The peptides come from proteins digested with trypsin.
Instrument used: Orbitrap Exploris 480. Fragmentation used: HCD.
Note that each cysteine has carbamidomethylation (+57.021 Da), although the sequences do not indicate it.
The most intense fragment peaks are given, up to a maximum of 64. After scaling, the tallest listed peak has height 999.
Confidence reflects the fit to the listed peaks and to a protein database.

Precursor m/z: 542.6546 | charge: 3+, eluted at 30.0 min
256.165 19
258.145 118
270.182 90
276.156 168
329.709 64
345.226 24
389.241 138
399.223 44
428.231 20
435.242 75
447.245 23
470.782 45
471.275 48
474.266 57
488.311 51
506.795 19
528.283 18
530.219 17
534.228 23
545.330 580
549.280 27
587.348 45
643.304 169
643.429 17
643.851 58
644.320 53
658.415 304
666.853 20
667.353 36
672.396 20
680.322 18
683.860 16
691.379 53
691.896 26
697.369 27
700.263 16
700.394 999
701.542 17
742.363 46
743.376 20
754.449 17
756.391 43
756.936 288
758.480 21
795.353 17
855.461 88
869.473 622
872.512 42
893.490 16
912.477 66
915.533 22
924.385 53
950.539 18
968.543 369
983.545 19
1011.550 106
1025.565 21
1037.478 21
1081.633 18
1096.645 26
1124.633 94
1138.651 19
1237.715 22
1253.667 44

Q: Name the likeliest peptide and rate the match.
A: LILREEDVLGVIEK (99%)

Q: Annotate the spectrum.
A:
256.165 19 unassigned
258.145 118 y(2)-H2O
270.182 90 int VLG
276.156 168 y(2)
329.709 64 y(6)++
345.226 24 unassigned
389.241 138 y(3)
399.223 44 int GVIE
428.231 20 unassigned
435.242 75 b(7)++
447.245 23 unassigned
470.782 45 unassigned
471.275 48 unassigned
474.266 57 unassigned
488.311 51 y(4)
506.795 19 unassigned
528.283 18 int LREE
530.219 17 int REED
534.228 23 unassigned
545.330 580 y(5)
549.280 27 unassigned
587.348 45 unassigned
643.304 169 unassigned
643.429 17 unassigned
643.851 58 y(11)++
644.320 53 unassigned
658.415 304 y(6)
666.853 20 unassigned
667.353 36 unassigned
672.396 20 unassigned
680.322 18 unassigned
683.860 16 unassigned
691.379 53 unassigned
691.896 26 unassigned
697.369 27 unassigned
700.263 16 unassigned
700.394 999 y(12)++
701.542 17 unassigned
742.363 46 unassigned
743.376 20 unassigned
754.449 17 b(6)
756.391 43 unassigned
756.936 288 y(13)++
758.480 21 unassigned
795.353 17 unassigned
855.461 88 unassigned
869.473 622 b(7)
872.512 42 y(8)
893.490 16 unassigned
912.477 66 unassigned
915.533 22 unassigned
924.385 53 unassigned
950.539 18 b(8)-H2O
968.543 369 b(8)
983.545 19 y(9)-H2O
1011.550 106 unassigned
1025.565 21 unassigned
1037.478 21 unassigned
1081.633 18 b(9)
1096.645 26 unassigned
1124.633 94 unassigned
1138.651 19 b(10)
1237.715 22 b(11)
1253.667 44 unassigned

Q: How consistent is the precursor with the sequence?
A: Expected m/z 542.6539; deviation +1.2 ppm.

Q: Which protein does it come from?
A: Co-chaperonin GroES (groES, Q1D2S2), residues 83 to 96.

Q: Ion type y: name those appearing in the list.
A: y2, y3, y4, y5, y6, y8, y11, y12 and y13.

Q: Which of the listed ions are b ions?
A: b6, b7, b8, b9, b10 and b11.